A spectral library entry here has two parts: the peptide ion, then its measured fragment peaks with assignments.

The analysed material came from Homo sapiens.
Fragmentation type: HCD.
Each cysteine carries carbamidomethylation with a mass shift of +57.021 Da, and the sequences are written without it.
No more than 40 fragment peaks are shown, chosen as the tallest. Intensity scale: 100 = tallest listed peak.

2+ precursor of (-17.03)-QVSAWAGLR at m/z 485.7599
130.065; 3
131.082; 8 "int(SA-CO)"
132.081; 4
158.093; 4 "y1-NH3"
159.077; 3 "int(SA)"
159.092; 37 "imm W"
175.119; 19 "y1"
183.113; 13 "a2"
187.086; 6
211.107; 7 "b2"
221.128; 5
230.129; 4 "int(AW-CO)"
244.092; 3
258.124; 6 "int(AW)"
267.134; 4
280.129; 15 "b3-H2O"
288.203; 4 "y2"
293.161; 13 "y5-NH3(2+)"
298.140; 23 "b3"
301.674; 4 "y5(2+)"
323.171; 12
328.198; 5 "y3-NH3"
341.182; 5 "a4"
345.162; 4
345.224; 39 "y3"
351.166; 18 "b4-H2O"
369.177; 9 "b4"
399.234; 5 "y4-NH3"
416.262; 100 "y4"
527.261; 3 "a5"
543.361; 4
555.257; 14 "b5"
585.316; 4 "y5-NH3"
602.341; 83 "y5"
626.292; 3 "b6"
656.446; 4
673.378; 15 "y6"
727.483; 6
760.411; 11 "y7"
970.512; 3 "precursor"
Match probability: 0.99

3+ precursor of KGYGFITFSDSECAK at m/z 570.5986
102.056; 6 "imm E"
110.072; 12
120.081; 100 "imm F"
129.102; 41 "y1-H2O"
130.087; 16 "y1-NH3"
133.043; 4 "imm C(cam)"
134.993; 14
136.076; 34 "imm Y"
144.081; 14
147.113; 22 "y1"
158.056; 4
159.092; 8
169.097; 4 "b2-NH3"
175.119; 30
177.999; 14
178.053; 12
181.097; 4
199.072; 4
199.181; 4
200.139; 8 "y2-H2O"
201.124; 10 "y2-NH3"
210.026; 8
221.129; 10
228.135; 4
235.108; 14 "int(FS)"
244.165; 7
271.141; 6
359.203; 7
378.181; 9 "y3"
531.324; 12
553.281; 18 "b5"
594.255; 11 "y5"
666.365; 12 "b6"
709.287; 8 "y6"
749.401; 9 "b7-H2O"
758.364; 9
767.414; 7 "b7"
796.310; 21 "y7"
797.328; 7
997.508; 6
Match probability: 0.99